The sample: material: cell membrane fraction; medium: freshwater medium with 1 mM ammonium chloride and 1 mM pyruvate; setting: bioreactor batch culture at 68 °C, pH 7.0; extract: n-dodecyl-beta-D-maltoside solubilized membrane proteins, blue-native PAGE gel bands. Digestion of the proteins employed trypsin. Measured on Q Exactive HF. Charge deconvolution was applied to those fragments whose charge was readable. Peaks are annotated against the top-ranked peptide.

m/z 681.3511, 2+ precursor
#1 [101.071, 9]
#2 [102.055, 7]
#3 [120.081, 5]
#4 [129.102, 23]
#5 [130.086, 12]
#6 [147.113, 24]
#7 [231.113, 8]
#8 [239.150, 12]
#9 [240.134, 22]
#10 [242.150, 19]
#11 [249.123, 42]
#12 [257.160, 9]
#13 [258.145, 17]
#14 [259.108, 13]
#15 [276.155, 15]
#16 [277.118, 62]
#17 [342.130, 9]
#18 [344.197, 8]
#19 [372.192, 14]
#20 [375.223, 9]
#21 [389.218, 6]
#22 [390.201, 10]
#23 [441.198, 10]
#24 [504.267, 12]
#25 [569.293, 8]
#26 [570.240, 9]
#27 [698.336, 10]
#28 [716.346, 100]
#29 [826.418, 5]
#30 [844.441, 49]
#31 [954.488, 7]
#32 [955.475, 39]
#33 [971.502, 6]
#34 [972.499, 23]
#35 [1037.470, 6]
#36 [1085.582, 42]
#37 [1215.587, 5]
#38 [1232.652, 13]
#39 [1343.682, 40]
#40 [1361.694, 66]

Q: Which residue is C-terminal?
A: K (lysine).

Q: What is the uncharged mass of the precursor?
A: With 1.00728 as the proton mass, (m/z − 1.00728) × 2 = 1360.688 Da.

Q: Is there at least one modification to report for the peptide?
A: No modifications to list.

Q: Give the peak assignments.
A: 716.346 (y6) | 1361.694 (prec) | 277.118 (b2) | 844.441 (y7) | 1085.582 (y9) | 249.123 (a2) | 955.475 (y8-NH3) | 147.113 (y1) | 972.499 (y8) | 129.102 (y1-H2O) | 242.150 (internal-IQ) | 258.145 (y2-H2O) | 276.155 (y2) | 372.192 (b3-H2O) | 1232.652 (y10) | 259.108 (b2-H2O) | 504.267 (y4) | 130.086 (y1-NH3) | 441.198 (internal-PDEV) | 698.336 (y6-H2O) | 390.201 (b3) | 257.160 (internal-QK) | 375.223 (y3) | 570.240 (internal-PDEVE) | 342.130 (internal-PDE) | 101.071 (immonium Q) | 954.488 (y8-H2O) | 102.055 (a1) | 389.218 (internal-FIQ) | 1215.587 (b10) | 120.081 (immonium F)

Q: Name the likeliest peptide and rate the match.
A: EFIQKPDEVEK
Probability: 99%

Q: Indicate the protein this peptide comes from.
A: succinate dehydrogenase (sdhB, A0A2K5APY3), residues 132 to 142.

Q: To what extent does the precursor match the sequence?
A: Calculation gives m/z 681.3510, hence an error of +0.1 ppm.

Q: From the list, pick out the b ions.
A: b2, b3 and b10.